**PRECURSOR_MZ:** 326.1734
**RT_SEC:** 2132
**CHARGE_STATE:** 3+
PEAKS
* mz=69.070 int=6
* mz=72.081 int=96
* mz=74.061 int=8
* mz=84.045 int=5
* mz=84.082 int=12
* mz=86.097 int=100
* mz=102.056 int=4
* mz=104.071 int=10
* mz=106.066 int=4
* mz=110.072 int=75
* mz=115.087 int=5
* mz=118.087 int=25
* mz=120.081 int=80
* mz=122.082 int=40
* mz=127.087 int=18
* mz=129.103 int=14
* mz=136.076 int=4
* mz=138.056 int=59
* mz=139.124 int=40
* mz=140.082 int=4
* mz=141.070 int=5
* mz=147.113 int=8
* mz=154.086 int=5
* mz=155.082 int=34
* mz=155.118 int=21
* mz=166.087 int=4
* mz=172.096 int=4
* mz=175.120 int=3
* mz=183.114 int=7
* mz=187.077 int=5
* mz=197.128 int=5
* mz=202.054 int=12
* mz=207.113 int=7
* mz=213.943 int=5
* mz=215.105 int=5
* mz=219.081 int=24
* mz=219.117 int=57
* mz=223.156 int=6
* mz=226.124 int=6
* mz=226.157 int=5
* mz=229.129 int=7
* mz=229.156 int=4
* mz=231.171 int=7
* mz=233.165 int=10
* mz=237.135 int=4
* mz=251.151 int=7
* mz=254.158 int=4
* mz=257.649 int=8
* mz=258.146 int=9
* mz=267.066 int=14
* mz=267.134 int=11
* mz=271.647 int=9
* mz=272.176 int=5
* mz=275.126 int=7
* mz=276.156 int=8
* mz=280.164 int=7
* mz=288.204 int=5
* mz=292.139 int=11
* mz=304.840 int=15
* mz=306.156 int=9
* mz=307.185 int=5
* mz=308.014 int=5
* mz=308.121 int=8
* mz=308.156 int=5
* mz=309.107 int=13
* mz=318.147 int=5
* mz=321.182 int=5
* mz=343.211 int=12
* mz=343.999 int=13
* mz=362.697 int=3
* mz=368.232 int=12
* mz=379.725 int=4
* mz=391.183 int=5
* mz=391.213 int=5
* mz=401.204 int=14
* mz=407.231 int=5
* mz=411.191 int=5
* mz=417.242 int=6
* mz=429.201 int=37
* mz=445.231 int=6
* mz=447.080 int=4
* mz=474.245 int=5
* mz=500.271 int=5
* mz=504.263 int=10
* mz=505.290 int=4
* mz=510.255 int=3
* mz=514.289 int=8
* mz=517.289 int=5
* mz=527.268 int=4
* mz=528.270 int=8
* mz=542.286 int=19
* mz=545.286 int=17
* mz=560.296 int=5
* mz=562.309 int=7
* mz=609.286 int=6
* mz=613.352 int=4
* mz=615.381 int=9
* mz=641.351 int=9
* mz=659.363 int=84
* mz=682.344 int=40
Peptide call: AM(+15.99)VPGHHIV
Probability correct: 0.99
Modifications: oxidation on M2
Formula: C43H69N13O11S
Calculated mass: 975.4960 Da
Intensity explained: 43%
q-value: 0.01
Interpreted peaks:
imm. V: 72.081
imm. L/I: 86.097
imm. H: 110.072
y1: 118.087
b2-CH4SO: 155.082
b2: 219.081
y2: 231.171
precursor-CH4SO+++: 304.840
b3: 318.147
y3: 368.232
y7++: 379.725
int(VPGH): 391.213
int(PGHH): 429.201
int(GHHI): 445.231
y4: 505.290
int(PGHHI): 542.286
b6-CH4SO: 545.286
y5: 562.309
b6: 609.286
y6: 659.363
b7-CH4SO: 682.344

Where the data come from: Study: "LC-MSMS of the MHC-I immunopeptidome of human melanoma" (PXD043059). This one is from Homo sapiens. Enzyme field: none; sample not digested. The peptides were measured on orbitrap.